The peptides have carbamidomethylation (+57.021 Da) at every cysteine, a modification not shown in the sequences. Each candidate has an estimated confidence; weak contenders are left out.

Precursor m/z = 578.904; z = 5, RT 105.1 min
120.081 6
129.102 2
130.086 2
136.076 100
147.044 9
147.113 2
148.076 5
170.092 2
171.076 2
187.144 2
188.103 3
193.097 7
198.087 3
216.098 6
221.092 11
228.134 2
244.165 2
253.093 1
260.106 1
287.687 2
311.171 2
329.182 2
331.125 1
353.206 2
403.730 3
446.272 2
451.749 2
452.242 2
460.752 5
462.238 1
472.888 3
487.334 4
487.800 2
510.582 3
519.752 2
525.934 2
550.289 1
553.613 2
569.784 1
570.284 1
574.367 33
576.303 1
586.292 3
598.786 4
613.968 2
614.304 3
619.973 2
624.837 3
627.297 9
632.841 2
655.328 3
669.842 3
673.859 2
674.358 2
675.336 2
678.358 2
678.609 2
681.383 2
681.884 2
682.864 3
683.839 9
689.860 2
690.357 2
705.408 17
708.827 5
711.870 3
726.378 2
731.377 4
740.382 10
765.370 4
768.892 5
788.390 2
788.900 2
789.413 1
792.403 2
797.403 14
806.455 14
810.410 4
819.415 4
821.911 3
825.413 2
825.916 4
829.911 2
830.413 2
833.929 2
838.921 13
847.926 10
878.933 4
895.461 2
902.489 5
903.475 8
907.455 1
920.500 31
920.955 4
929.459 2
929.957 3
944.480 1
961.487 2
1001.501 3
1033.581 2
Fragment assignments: [(147.113, "y1"), (487.334, "y4"), (574.367, "y5"), (287.687, "y5^2"), (705.408, "y6"), (353.206, "y6^2"), (806.455, "y7"), (403.730, "y7^2"), (920.500, "y8"), (460.752, "y8^2"), (1033.581, "y9"), (624.837, "y11^2"), (681.383, "y12^2"), (221.092, "b2"), (708.827, "b13^2"), (472.888, "b13^3"), (765.370, "b14^2"), (510.582, "b14^3"), (821.911, "b15^2"), (878.933, "b16^2"), (586.292, "b16^3"), (929.459, "b17^2"), (619.973, "b17^3"), (129.102, "y1-H2O"), (130.086, "y1-NH3"), (902.489, "y8-H2O"), (903.475, "y8-NH3"), (451.749, "y8-H2O^2"), (452.242, "y8-NH3^2"), (260.106, "b3-H2O"), (193.097, "a2"), (188.103, "int NT-CO"), (198.087, "int NT-H2O"), (216.098, "int NT"), (228.134, "int LN"), (253.093, "int HD"), (311.171, "int LNT-H2O"), (329.182, "int LNT"), (331.125, "int GGTD"), (136.076, "Imm-Y"), (681.884, "y12^2+i"), (929.957, "b17^2+i")]
Matches:
1. YGGTDVNTRTVHDLLNTINTMSARIK 0.99
Modified residues: none
Intensity explained: 62%
Precursor neutral mass: 2889.484 Da

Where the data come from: The digesting enzyme was trypsin. Instrument used: Orbitrap Exploris 480. Fragmentation used: HCD.